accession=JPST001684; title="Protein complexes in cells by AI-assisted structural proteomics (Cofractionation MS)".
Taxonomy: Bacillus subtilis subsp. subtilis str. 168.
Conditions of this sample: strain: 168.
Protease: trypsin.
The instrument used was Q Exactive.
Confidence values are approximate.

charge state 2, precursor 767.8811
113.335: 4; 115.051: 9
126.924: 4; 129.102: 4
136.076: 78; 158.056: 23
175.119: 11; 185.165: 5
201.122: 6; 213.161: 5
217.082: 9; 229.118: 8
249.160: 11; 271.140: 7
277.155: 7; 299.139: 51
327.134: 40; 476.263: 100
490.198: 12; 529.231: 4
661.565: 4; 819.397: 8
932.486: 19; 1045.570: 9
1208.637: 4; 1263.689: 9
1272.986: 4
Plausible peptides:
1. YYYLIDLDPGFR (confidence 0.99)
Monoisotopic mass: 1533.7504 Da
Peak assignments:
175.119 → y1
476.263 → y4
819.397 → y7
932.486 → y8
1045.570 → y9
1208.637 → y10
327.134 → b2
490.198 → b3
299.139 → a2
201.122 → int. ID-CO
229.118 → int. ID
249.160 → int. YL-CO
277.155 → int. YL
136.076 → imm Y